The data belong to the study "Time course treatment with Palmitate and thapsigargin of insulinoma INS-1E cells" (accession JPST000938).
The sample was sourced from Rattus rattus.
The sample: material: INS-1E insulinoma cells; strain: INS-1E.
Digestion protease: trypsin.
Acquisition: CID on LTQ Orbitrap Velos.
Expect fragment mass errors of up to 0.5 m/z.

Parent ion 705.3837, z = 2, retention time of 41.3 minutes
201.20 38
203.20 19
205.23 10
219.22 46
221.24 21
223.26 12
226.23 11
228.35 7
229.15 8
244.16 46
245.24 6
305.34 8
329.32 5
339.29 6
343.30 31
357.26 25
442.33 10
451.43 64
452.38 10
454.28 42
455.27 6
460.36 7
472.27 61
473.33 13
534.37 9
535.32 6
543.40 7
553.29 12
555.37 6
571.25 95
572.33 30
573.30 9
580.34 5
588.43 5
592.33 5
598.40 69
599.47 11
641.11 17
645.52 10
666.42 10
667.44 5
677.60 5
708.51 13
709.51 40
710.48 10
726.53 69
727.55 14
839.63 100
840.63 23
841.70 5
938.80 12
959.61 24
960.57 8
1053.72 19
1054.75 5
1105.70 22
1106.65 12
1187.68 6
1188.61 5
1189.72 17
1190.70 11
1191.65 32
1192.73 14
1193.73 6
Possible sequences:
1. [Acetyl]-SGGLDVLQM[Oxidation]K[iTRAQ8plex] - near certain, 99%
Modifications: acetylation on the N-terminus, oxidation on M9 and an iTRAQ 8-plex tag on K10 | Formula: C53[13C]7H104N15[15N]O20S | Theoretical neutral mass: 1408.7539 Da | Precursor error: -0.7 ppm | Explained intensity: 68% | Neutral mass: 1408.753 Da
Assignments:
| m/z | ion |
|---|---|
| 451.43 | y1 |
| 598.40 | y2 |
| 726.53 | y3 |
| 839.63 | y4 |
| 938.80 | y5 |
| 1053.72 | y6 |
| 641.11 | y9²⁺ |
| 244.16 | b3 |
| 357.26 | b4 |
| 472.27 | b5 |
| 571.25 | b6 |
| 959.61 | b9 |
| 580.34 | y2-H2O |
| 708.51 | y3-H2O |
| 709.51 | y3-NH3 |
| 226.23 | b3-H2O |
| 339.29 | b4-H2O |
| 454.28 | b5-H2O |
| 553.29 | b6-H2O |
| 666.42 | b7-H2O |
| 329.32 | a4 |
| 543.40 | a6 |
| 452.38 | y1 M+1 |
| 473.33 | b5 M+1 |
| 572.33 | b6 M+1 |
| 599.47 | y2 M+1 |
| 710.48 | y3-NH3 M+1 |
| 727.55 | y3 M+1 |
| 840.63 | y4 M+1 |
| 960.57 | b9 M+1 |
| 1054.75 | y6 M+1 |